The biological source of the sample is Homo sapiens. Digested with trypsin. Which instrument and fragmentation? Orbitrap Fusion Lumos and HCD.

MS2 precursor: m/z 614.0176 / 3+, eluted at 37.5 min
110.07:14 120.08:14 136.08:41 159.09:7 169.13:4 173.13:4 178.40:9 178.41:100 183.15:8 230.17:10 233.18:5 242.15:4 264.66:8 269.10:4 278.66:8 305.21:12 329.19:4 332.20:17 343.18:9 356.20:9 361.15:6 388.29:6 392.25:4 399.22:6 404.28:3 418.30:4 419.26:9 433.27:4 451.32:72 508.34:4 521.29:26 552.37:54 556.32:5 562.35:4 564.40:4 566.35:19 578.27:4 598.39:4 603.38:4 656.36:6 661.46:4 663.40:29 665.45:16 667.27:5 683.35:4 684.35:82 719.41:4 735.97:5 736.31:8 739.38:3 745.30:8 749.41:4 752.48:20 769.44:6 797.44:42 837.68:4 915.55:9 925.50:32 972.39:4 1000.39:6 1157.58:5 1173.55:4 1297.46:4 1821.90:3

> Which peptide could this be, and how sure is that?
(tmtpro)-SEYLQYSLTK(tmtpro)
Match probability: 0.99
Close rivals: none

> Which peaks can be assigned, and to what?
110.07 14 n/a
120.08 14 n/a
136.08 41 imm. Y
159.09 7 n/a
169.13 4 n/a
173.13 4 n/a
178.40 9 n/a
178.41 100 n/a
183.15 8 n/a
230.17 10 n/a
233.18 5 n/a
242.15 4 LQ internal
264.66 8 n/a
269.10 4 n/a
278.66 8 n/a
305.21 12 cleaved tag
329.19 4 n/a
332.20 17 n/a
343.18 9 n/a
356.20 9 n/a
361.15 6 n/a
388.29 6 n/a
392.25 4 b1
399.22 6 n/a
404.28 3 n/a
418.30 4 n/a
419.26 9 n/a
433.27 4 n/a
451.32 72 y1
508.34 4 n/a
521.29 26 b2
552.37 54 y2
556.32 5 n/a
562.35 4 n/a
564.40 4 n/a
566.35 19 n/a
578.27 4 n/a
598.39 4 n/a
603.38 4 n/a
656.36 6 a3
661.46 4 n/a
663.40 29 n/a
665.45 16 y3
667.27 5 n/a
683.35 4 n/a
684.35 82 b3
719.41 4 n/a
735.97 5 n/a
736.31 8 n/a
739.38 3 n/a
745.30 8 n/a
749.41 4 n/a
752.48 20 y4
769.44 6 a4
797.44 42 b4
837.68 4 n/a
915.55 9 y5
925.50 32 b5
972.39 4 n/a
1000.39 6 n/a
1157.58 5 b7-H2O
1173.55 4 n/a
1297.46 4 n/a
1821.90 3 n/a

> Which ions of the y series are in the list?
y1, y2, y3, y4 and y5.

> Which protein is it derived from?
Transcription termination factor 4, mitochondrial (MTERF4, Q7Z6M4), residues 251 to 260.

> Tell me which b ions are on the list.
b1, b2, b3, b4 and b5.